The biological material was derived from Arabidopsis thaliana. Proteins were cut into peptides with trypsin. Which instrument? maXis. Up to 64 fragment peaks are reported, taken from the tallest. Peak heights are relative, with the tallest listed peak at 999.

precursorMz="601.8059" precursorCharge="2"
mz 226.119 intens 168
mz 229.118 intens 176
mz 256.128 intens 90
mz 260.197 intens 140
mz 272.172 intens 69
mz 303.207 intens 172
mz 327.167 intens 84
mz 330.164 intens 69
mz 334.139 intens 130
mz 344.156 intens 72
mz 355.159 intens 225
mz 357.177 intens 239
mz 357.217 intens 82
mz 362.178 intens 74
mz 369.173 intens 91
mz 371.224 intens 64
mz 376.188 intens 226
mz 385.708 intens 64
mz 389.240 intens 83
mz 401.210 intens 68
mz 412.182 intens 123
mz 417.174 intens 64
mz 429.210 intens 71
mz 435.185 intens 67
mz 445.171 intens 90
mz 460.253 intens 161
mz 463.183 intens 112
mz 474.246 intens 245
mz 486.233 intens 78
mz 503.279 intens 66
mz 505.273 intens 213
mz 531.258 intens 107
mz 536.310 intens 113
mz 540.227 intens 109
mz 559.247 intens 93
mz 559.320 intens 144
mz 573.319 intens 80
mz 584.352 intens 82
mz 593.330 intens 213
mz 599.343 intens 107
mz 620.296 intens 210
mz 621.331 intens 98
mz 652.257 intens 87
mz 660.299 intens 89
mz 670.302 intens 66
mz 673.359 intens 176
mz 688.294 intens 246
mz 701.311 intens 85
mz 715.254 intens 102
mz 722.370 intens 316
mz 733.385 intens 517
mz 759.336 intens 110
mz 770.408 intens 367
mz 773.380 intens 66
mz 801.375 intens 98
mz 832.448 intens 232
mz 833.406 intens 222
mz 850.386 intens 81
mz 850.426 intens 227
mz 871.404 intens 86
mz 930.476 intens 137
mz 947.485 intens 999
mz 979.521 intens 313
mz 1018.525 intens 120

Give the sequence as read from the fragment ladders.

The neutral mass of the precursor (m/z 601.8059, 2+) is 1201.597 Da.

y series, reading in from the C-terminus, initial value water plus a proton (19.018):
y2 260.197: +241.179 = a gap (could be K + L/I, in either order)
y3 389.240: +129.043 = E
y4 536.310: +147.070 = F
y5 593.330: +57.020 = G
y6 722.370: +129.040 = E
y7 850.426: +128.056 = Q
y8 947.485: +97.059 = P
y9 1018.525: +71.040 = A
Gap from the last y ion to MH+: 184.08 = a gap (could be P + S, in either order)

Sequence with mass gaps: <184.08>APQEGFE<241.179>.

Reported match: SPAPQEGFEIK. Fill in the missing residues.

184.08 = SP (calculated 184.085)
241.179 = IK (calculated 241.179)
Calculated mass 1201.598 Da; observed 1201.597 Da.

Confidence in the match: 0.99
Interpreted peaks:
  260.197 y2 +IK
  389.240 y3 +E
  536.310 y4 +F
  593.330 y5 +G
  722.370 y6 +E
  850.426 y7 +Q
  947.485 y8 +P
  474.246 y8(2+)
  1018.525 y9 +A
  256.128 b3 +SPA
  371.224 y3-18
  833.406 y7-17
  334.139 int EGF
  355.159 int PQE
  412.182 int PQEG
  463.183 int EGFE
  559.247 int PQEGF
  688.294 int PQEGFE